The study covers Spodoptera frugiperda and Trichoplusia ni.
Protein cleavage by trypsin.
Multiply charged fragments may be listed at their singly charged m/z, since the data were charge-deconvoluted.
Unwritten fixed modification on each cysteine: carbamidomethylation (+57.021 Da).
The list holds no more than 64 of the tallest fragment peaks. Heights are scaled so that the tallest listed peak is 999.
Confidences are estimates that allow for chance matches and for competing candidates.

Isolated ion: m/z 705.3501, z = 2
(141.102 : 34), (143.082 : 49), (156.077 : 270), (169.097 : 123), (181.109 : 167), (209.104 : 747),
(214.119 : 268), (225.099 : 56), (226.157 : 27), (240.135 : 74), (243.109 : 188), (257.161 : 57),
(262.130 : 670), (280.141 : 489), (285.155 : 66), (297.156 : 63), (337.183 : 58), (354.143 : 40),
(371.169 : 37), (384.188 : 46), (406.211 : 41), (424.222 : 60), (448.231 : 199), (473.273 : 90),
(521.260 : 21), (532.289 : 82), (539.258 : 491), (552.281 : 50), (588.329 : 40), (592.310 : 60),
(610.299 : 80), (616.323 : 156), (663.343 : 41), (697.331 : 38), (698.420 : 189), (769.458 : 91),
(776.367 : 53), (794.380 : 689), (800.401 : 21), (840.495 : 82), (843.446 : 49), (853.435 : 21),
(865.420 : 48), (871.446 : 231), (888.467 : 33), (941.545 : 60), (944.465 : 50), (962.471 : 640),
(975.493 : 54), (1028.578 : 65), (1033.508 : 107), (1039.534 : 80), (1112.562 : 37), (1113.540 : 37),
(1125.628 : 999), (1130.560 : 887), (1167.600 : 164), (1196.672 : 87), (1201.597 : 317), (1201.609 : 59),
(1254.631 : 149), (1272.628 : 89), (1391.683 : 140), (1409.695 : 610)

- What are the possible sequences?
  HAAPAPAPSAPAQSH
Confidence in the match: 0.99

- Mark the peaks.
  1130.560: y12+; 209.104: b2+; 794.380: y8+; 262.130: b3-H2O+; 962.471: y10+; 1409.695: p+; 539.258: y5+; 280.141: b3+; 1201.597: y13+; 156.077: y1+; 871.446: b10+; 448.231: b5+; 243.109: y2+; 181.109: a2+; 1167.600: b13+; 616.323: b7+; 1254.631: b14+; 169.097: int(AP); 1033.508: y11+; 1272.628: y14+; 1039.534: b12+; 610.299: y6+; 240.135: int(AAP); 297.156: int(PAQ); 424.222: int(PAPSA); 225.099: y2-H2O+; 776.367: y8-H2O+; 944.465: y10-H2O+; 552.281: int(PSAPAQ); 843.446: a10+; 143.082: int(AA); 865.420: y9+; 384.188: int(PAQS); 588.329: a7+; 354.143: y3-NH3+; 697.331: y7+; 1113.540: y12-NH3+; 371.169: y3+; 141.102: int(AP-CO); 853.435: b10-H2O+; 800.401: b9+

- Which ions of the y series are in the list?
  y1, y2, y3, y5, y6, y7, y8, y9, y10, y11, y12, y13 and y14.

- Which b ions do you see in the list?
  b2, b3, b5, b7, b9, b10, b12, b13 and b14.